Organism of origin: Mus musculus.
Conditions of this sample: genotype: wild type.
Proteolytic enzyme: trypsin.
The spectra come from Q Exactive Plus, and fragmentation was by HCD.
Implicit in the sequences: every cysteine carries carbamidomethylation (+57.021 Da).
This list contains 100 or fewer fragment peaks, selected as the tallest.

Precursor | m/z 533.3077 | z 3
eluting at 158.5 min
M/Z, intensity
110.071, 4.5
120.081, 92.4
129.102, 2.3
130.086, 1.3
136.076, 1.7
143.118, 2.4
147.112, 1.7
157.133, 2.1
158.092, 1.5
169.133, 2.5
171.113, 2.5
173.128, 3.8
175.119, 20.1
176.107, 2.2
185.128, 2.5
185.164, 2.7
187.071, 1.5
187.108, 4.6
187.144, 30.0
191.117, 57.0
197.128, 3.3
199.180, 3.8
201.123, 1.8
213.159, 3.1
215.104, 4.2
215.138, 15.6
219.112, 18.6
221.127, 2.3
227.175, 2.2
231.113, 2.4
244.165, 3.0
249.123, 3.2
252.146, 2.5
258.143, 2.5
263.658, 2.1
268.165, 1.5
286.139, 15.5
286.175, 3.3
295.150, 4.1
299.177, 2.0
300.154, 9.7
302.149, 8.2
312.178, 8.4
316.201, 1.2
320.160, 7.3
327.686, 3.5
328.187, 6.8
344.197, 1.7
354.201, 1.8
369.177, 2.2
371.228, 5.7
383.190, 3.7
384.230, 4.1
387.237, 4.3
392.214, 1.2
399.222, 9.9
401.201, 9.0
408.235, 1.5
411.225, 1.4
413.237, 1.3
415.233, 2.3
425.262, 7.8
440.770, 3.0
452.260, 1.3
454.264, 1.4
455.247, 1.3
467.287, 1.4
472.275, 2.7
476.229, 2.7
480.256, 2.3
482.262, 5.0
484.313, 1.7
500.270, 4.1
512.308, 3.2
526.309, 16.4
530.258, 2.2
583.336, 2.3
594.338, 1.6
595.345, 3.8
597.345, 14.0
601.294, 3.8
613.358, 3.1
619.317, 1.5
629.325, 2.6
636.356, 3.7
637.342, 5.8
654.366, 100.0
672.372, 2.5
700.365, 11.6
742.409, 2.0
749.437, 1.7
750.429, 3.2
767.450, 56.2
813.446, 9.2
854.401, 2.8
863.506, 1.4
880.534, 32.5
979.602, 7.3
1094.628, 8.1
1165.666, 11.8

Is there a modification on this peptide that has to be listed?
No, none.

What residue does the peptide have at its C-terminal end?
Arginine, i.e. R.

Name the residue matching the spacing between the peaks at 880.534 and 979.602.
Taking the difference yields 99.068, in agreement with valine (V), residue mass 99.068.

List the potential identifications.
- AFTLADVLLGATLHR 99%

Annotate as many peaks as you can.
175.12: y1; 312.18: y2; 425.26: y3; 526.31: y4; 263.66: y4^2; 597.35: y5; 299.18: y5^2; 654.37: y6; 327.69: y6^2; 767.45: y7; 384.23: y7^2; 880.53: y8; 440.77: y8^2; 979.60: y9; 1094.63: y10; 1165.67: y11; 583.34: y11^2; 219.11: b2; 320.16: b3; 158.09: y1-NH3; 295.15: y2-NH3; 408.24: y3-NH3; 636.36: y6-H2O; 637.34: y6-NH3; 749.44: y7-H2O; 750.43: y7-NH3; 863.51: y8-NH3; 302.15: b3-H2O; 415.23: b4-H2O; 601.29: b6-H2O; 700.37: b7-H2O; 813.45: b8-H2O; 191.12: a2; 143.12: int(LG-CO); 157.13: int(LA-CO); 171.11: int(LG); 185.13: int(LA); 185.16: int(VL-CO); 187.07: int(AD); 187.11: int(DV-CO); 187.14: int(TL-CO); 197.13: int(TL-H2O); 199.18: int(LL-CO); 213.16: int(VL); 215.10: int(DV); 215.14: int(TL); 221.13: int(FT-CO); 227.18: int(LL); 231.11: int(FT-H2O); 249.12: int(FT); 268.17: int(TLA-H2O); 286.14: int(ADV); 286.18: int(TLA); 300.15: int(LAD); 328.19: int(DVL); 399.22: int(LADV); 401.20: int(TLAD); 110.07: imm. H; 120.08: imm. F

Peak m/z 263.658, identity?
m/z 263.658 corresponds to y4^2, i.e. the last 4 residues (TLHR), charge 2+.

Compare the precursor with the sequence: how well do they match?
Error in ppm: +1.6 (calculated m/z 533.3069).

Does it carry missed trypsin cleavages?
It has none.